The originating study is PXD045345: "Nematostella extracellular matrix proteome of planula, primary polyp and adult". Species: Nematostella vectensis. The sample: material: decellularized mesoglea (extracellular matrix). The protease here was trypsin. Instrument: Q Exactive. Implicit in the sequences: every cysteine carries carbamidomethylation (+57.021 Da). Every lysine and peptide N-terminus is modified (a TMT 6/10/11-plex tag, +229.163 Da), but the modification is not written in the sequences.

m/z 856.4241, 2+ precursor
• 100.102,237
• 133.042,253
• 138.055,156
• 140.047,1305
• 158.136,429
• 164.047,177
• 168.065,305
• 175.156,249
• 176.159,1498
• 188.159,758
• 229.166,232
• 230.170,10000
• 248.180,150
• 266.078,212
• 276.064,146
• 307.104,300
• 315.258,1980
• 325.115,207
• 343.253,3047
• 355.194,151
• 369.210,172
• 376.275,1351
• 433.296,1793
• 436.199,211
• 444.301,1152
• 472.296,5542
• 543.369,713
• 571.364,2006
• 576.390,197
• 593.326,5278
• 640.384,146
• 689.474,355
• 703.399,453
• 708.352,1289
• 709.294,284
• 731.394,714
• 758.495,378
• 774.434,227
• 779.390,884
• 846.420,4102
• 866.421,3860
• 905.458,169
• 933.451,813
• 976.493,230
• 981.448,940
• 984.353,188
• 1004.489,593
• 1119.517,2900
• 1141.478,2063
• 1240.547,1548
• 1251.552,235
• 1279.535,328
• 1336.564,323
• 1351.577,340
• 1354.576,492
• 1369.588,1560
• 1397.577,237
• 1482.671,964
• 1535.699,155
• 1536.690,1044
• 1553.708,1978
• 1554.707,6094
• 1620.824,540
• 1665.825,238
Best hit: LEVCDSADCGK
How sure: near certain
PTMs: only the fixed ones; Calculated monoisotopic mass: 1710.8323 Da; Precursor error: +0.8 ppm; Matched intensity: 74%; Bond coverage: 10 of 10; Protein: Uncharacterized protein (NEMVEDRAFT_v1g244012, A7SAP7); Position in protein: 87-97; Measured neutral mass: 1710.834 Da; Order taken from the database: none
What each peak is: 133.04 is Imm-C(cam); 230.17 is whole tag; 276.06 is CD internal; 315.26 is a_1; 343.25 is b_1; 376.28 is y_1; 433.30 is y_2; 444.30 is a_2; 472.30 is b_2; 543.37 is a_3; 571.36 is b_3; 593.33 is y_3; 703.40 is a_4; 708.35 is y_4; 731.39 is b_4; 779.39 is y_5; 846.42 is b_5; 866.42 is y_6; 905.46 is a_6; 933.45 is b_6; 976.49 is a_7; 981.45 is y_7; 1004.49 is b_7; 1119.52 is b_8; 1141.48 is y_8; 1240.55 is y_9; 1251.55 is a_9; 1279.54 is b_9; 1336.56 is b_10; 1351.58 is y_10-H2O; 1369.59 is y_10